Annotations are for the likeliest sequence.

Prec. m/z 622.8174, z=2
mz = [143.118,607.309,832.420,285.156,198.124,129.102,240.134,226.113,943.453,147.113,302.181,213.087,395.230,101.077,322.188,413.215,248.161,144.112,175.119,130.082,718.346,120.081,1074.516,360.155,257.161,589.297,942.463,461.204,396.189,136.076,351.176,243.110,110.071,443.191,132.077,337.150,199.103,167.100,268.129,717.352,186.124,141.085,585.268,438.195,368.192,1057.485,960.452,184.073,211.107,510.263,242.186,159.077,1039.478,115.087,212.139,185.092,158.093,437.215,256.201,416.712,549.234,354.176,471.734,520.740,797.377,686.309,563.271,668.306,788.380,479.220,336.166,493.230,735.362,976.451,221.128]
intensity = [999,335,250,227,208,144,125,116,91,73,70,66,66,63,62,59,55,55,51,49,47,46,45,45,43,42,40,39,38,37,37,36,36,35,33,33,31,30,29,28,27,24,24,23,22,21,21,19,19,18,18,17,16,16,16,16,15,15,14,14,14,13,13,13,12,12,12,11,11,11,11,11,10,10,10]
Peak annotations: 147.113 [y1 +K], 248.161 [y2 +T], 395.230 [y3 +F], 607.309 [y5 +PD], 735.362 [y6 +Q], 368.192 [y6++], 832.420 [y7 +P], 416.712 [y7++], 1074.516 [y9 +NQ], 285.156 [b2 +(cam)-LN], 413.215 [b3 +Q], 510.263 [b4 +P], 129.102 [y1-H2O], 493.230 [y4-NH3], 589.297 [y5-H2O], 717.352 [y6-H2O], 942.463 [y8-H2O], 943.453 [y8-NH3], 471.734 [y8-H2O++], 1057.485 [y9-NH3], 268.129 [b2-NH3], 396.189 [b3-NH3], 718.346 [b6-NH3], 143.118 [a1], 257.161 [a2], 185.092 [int PD-CO], 213.087 [int PD], 243.110 [int NQ], 354.176 [int QPQ], 360.155 [int PDF], 438.195 [int PQPD], 461.204 [int PDFT], 585.268 [int PQPDF], 120.081 [immonium F]
Assignment: (cam)-LNQPQPDFTK
Assignment confidence: fairly confident
Mods: carbamidomethylation on the N-terminus | Molecular formula: C55H85N15O18 | Calculated monoisotopic mass: 1243.6197 Da | Error: +0.4 ppm | Bond coverage: 8 of 9 | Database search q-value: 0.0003 | Protein match: Unconventional myosin-Id (MYO1D, O94832) | Protein positions: 985-994 | Precursor neutral mass: 1243.620 Da

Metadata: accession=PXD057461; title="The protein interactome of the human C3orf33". Derived from Homo sapiens. The sample: strain: U2OS; material: cells; genotype: stable expression of 3xFlag-tagged C3orf33; treatment: anti-Flag affinity purification; medium: DMEM high glucose with 10% FBS; extract: anti-Flag bead eluate (3xFlag peptide competition). enzyme=trypsin. Spectra from Q Exactive.